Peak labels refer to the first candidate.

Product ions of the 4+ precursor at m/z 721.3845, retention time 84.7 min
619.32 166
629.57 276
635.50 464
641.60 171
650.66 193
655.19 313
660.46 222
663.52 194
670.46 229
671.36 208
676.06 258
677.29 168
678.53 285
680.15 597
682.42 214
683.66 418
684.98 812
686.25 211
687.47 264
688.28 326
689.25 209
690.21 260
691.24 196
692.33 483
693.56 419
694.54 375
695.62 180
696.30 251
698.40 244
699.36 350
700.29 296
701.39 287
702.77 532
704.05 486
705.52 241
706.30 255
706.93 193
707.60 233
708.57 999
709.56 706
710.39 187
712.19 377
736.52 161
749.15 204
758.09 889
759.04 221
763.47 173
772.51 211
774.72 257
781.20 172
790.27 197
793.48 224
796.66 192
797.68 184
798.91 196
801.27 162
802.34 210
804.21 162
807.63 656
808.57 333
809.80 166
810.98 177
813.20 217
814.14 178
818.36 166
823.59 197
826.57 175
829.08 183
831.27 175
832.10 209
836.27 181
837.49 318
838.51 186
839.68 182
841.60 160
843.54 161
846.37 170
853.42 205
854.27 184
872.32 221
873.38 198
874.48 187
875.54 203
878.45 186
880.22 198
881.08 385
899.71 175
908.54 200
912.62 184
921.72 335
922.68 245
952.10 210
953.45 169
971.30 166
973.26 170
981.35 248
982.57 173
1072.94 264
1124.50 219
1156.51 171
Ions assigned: {"708.57": "y14^2", "758.09": "y15^2", "807.63": "y16^2", "921.72": "y18^2", "971.30": "y19^2", "1156.51": "b11"}
Call: DQLSVLDNGVDIVVGTPGRLDDLVSTGK [very likely, 90%]
Chemical formula: C123H208N34O45
Monoisotopic mass: 2881.5033 Da
Error: +1.9 ppm
Matched intensity: 12%
Cleavages seen: 6 of 27
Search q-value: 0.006
Species: Mus musculus
Precursor neutral mass: 2881.509 Da
Residues the ladder does not order: D1-G9, G15-K28

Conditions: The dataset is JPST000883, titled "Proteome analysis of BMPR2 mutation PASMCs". The sample was prepared from Mus musculus. Experimental condition: material: pulmonary artery smooth muscle cells; treatment: hypoxia. Enzyme used for proteolysis: trypsin. Instrument: Orbitrap Fusion ETD. Expect fragment mass errors of up to 0.5 m/z.